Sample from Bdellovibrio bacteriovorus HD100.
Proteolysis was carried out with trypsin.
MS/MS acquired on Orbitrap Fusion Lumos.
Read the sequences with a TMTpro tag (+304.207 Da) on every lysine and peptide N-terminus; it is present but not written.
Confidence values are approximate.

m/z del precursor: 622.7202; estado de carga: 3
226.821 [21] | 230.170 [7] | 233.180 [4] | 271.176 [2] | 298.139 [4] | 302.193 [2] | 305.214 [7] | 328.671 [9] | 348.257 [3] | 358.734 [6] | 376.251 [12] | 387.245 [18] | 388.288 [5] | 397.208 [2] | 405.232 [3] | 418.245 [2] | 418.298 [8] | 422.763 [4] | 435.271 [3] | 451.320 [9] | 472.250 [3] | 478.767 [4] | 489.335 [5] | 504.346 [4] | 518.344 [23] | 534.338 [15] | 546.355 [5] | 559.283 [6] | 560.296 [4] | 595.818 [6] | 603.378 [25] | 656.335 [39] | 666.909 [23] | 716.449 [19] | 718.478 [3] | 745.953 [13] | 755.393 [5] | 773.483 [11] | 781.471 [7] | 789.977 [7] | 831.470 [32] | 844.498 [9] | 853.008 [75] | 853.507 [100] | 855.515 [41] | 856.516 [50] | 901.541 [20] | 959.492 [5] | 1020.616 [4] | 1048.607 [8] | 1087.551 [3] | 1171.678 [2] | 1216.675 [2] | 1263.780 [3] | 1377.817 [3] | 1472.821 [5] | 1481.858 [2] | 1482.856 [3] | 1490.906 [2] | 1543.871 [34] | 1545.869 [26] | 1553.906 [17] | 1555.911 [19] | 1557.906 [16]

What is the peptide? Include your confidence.
ALNKPAEVFLR
Match probability: 99%

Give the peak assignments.
271.176	y2-NH3
298.139	int. PAE
305.214	cleaved tag
348.257	a1
376.251	b1
397.208	int. PAEV
418.245	y3-NH3
435.271	y3
489.335	b2
518.344	b4++
534.338	y4
603.378	b3
666.909	b7++
716.449	b8++
745.953	y10++
781.471	b9-NH3++
789.977	b9++
831.470	y7
1263.780	y8
1377.817	y9
1490.906	y10

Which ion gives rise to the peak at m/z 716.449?
The peak at m/z 716.449 is b8++: the first 8 residues (ALNKPAEV), charge 2+.